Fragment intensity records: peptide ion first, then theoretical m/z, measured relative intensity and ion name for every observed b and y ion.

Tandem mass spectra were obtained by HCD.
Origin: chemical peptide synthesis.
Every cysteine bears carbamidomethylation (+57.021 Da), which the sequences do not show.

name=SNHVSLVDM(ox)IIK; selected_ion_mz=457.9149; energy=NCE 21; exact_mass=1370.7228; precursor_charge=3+
#m/z | RelativeIntensity | assignment
1112.541 | 40 | b10
999.456 | 30 | b9
852.421 | 10 | b8
847.496 | 30 | y7
737.394 | 40 | b7
734.412 | 370 | y6
642.853 | 10 | y11++
638.326 | 509 | b6
635.343 | 999 | y5
613.316 | 20 | b11++
585.831 | 10 | y10++
556.774 | 60 | b10++
525.242 | 190 | b5
520.316 | 90 | y4
500.232 | 70 | b9++
438.210 | 70 | b4
426.714 | 30 | b8++
424.252 | 30 | y7++
373.281 | 30 | y3
369.201 | 90 | b7++
367.709 | 250 | y6++
339.141 | 30 | b3
319.666 | 90 | b6++
318.175 | 70 | y5++
263.124 | 30 | b5++
260.197 | 60 | y2
147.113 | 150 | y1

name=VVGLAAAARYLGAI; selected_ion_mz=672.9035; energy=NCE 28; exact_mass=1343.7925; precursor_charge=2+
#m/z | RelativeIntensity | assignment
1245.731 | 20 | y13
1213.705 | 80 | b13
1146.663 | 709 | y12
1142.668 | 110 | b12
1089.641 | 80 | y11
1085.647 | 220 | b11
976.557 | 999 | y10
972.562 | 140 | b10
905.520 | 769 | y9
834.483 | 509 | y8
809.499 | 80 | b9
763.446 | 350 | y7
692.409 | 130 | y6
653.398 | 20 | b8
623.369 | 10 | y13++
607.356 | 20 | b13++
582.361 | 60 | b7
571.838 | 100 | b12++
536.308 | 50 | y5
511.324 | 100 | b6
486.785 | 60 | b10++
440.287 | 150 | b5
405.253 | 70 | b9++
373.245 | 40 | y4
369.250 | 200 | b4
260.160 | 110 | y3
256.166 | 639 | b3
203.139 | 110 | y2
199.144 | 460 | b2
132.102 | 190 | y1

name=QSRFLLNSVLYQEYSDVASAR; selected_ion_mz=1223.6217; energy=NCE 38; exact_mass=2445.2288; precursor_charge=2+
#m/z | RelativeIntensity | assignment
1927.976 | 60 | y17
1401.664 | 80 | y12
1321.726 | 60 | b11
1288.580 | 60 | y11
1158.663 | 120 | b10
1125.517 | 70 | y10
1045.579 | 110 | b9
997.458 | 80 | y9
868.416 | 120 | y8
859.478 | 70 | b7
745.436 | 60 | b6
632.352 | 60 | b5
618.321 | 70 | y6
503.294 | 999 | y5
404.225 | 100 | y4
372.199 | 160 | b3
333.188 | 100 | y3
246.156 | 80 | y2
216.098 | 50 | b2
175.119 | 519 | y1

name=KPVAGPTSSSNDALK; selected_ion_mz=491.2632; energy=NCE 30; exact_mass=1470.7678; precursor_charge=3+
#m/z | RelativeIntensity | assignment
922.448 | 120 | y9
825.446 | 30 | b9
821.400 | 509 | y8
738.414 | 120 | b8
734.368 | 579 | y7
663.338 | 90 | b14++
651.382 | 220 | b7
647.336 | 569 | y6
560.304 | 220 | y5
550.335 | 20 | b6
510.254 | 20 | y10++
453.282 | 999 | b5
446.261 | 80 | y4
396.261 | 80 | b4
367.688 | 40 | y7++
331.234 | 130 | y3
326.195 | 60 | b7++
325.223 | 90 | b3
275.671 | 50 | b6++
260.197 | 80 | y2
226.155 | 40 | b2
147.113 | 130 | y1

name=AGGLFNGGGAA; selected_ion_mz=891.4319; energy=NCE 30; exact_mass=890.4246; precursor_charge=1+
#m/z | RelativeIntensity | assignment
802.384 | 190 | b10
731.347 | 210 | b9
617.304 | 300 | b7
593.268 | 589 | y7
560.283 | 549 | b6
446.199 | 709 | y6
332.156 | 300 | y5
299.171 | 999 | b4
186.087 | 300 | b3

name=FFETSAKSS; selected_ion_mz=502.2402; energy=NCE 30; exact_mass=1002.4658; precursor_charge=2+
#m/z | RelativeIntensity | assignment
898.430 | 50 | b8
856.405 | 290 | y8
709.336 | 999 | y7
580.294 | 579 | y6
525.234 | 20 | b4
479.246 | 240 | y5
428.706 | 40 | y8++
424.187 | 110 | b3
392.214 | 150 | y4
321.177 | 250 | y3
295.144 | 639 | b2
193.082 | 120 | y2
106.050 | 160 | y1